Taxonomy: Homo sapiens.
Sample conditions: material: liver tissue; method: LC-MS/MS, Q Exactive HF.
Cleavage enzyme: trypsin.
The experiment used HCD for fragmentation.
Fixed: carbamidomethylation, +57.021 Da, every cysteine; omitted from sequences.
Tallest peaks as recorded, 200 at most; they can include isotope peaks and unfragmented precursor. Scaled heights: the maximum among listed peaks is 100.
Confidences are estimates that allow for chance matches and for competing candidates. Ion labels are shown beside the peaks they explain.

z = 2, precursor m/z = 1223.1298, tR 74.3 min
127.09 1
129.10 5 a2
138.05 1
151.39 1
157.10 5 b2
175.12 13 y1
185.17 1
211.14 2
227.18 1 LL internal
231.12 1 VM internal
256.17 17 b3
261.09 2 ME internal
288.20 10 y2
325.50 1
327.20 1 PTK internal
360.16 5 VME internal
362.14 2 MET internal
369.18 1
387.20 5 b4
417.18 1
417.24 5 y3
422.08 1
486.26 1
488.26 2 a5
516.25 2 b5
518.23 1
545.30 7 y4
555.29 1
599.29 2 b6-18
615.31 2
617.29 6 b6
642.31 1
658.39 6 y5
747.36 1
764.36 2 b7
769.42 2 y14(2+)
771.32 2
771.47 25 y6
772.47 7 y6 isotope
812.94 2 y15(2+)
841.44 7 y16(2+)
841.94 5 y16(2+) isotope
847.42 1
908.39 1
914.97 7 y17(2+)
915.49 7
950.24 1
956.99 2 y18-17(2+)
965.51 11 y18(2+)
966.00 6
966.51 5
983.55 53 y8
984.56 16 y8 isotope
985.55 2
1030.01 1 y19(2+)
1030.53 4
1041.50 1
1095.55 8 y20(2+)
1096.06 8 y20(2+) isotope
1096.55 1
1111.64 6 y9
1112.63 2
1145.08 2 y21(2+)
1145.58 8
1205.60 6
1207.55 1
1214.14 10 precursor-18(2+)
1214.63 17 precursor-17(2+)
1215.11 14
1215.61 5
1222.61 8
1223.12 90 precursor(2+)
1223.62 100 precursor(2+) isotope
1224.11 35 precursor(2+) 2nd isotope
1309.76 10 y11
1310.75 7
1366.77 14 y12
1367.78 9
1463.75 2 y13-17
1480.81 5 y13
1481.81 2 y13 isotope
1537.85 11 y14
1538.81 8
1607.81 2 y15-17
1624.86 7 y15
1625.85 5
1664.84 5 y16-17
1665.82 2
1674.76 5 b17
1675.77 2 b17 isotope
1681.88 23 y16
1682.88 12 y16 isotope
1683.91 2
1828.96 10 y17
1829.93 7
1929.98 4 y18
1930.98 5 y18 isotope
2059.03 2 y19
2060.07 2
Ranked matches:
1. GVVMETFGSGNGPTKPDLLQELR (confidence 0.99)
Modifications: none
Monoisotopic mass: 2444.2370 Da
Precursor mass error: +3.3 ppm
Explained intensity: 82%
Bonds covered: 19 of 22
Source protein: 60 kDa lysophospholipase (ASPG, Q86U10)
Residues: 262-284